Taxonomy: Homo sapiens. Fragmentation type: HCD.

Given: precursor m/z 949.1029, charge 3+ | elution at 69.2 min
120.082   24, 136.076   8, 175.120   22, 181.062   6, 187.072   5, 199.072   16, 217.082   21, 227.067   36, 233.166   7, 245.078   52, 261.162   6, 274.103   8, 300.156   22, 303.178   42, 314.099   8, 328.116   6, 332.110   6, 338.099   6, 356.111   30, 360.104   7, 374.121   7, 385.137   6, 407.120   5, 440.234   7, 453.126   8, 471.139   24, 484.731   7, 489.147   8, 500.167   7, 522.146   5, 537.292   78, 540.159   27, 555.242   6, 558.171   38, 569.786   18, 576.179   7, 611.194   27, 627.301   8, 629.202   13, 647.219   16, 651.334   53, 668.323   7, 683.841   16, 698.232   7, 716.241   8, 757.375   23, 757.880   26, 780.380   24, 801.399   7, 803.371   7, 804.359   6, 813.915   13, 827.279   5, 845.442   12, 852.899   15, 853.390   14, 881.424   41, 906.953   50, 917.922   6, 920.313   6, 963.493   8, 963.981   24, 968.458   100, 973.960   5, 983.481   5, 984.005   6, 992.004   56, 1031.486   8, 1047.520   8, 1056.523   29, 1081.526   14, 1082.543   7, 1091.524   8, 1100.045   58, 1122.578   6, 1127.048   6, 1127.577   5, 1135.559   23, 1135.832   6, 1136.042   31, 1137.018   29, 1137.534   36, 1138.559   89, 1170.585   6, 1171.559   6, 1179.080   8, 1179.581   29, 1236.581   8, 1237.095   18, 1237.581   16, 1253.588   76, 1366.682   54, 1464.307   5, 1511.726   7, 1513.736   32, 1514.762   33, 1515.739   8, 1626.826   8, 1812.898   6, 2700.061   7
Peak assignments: 120.082 is immonium F | 175.120 is y1 | 187.072 is EG internal | 217.082 is a2 | 227.067 is b2-H2O | 233.166 is LF-CO internal | 245.078 is b2 | 261.162 is LF internal | 274.103 is DSA internal | 300.156 is EGL internal | 303.178 is y3 | 314.099 is EDS-H2O internal | 332.110 is EDS internal | 356.111 is b3-H2O | 360.104 is DED internal | 374.121 is b3 | 440.234 is y4 | 471.139 is b4-H2O | 484.731 is y9²⁺ | 489.147 is b4 | 537.292 is y5 | 558.171 is b5-H2O | 569.786 is y11²⁺ | 576.179 is b5 | 627.301 is y12²⁺ | 629.202 is b6-H2O | 647.219 is b6 | 651.334 is y6 | 683.841 is y13²⁺ | 716.241 is b7-H2O | 757.375 is y14²⁺ | 757.880 is y14²⁺ isotope | 780.380 is y7 | 813.915 is y15²⁺ | 881.424 is y8 | 906.953 is y17²⁺ | 920.313 is b9 | 963.493 is y18²⁺ | 968.458 is y9 | 983.481 is y19-NH3²⁺ | 992.004 is y19²⁺ | 1047.520 is y20-H2O²⁺ | 1056.523 is y20²⁺ | 1091.524 is y21-NH3²⁺ | 1100.045 is y21²⁺ | 1127.048 is y22-NH3²⁺ | 1135.559 is y22²⁺ | 1138.559 is y11 | 1179.080 is y23²⁺ | 1236.581 is y24²⁺ | 1253.588 is y12 | 1366.682 is y13 | 1513.736 is y14 | 1626.826 is y15 | 1812.898 is y17
Best match: EDEDSASEGLGELFLDGLSTENPHGAR (near certain)
Mods: none | Elemental formula: C118H181N33O49 | Monoisotopic mass: 2844.2686 Da | Matched intensity: 72% | Bonds covered: 22 of 26 | Source protein: Tetratricopeptide repeat protein 4 (TTC4, O95801) | Protein positions: 239-265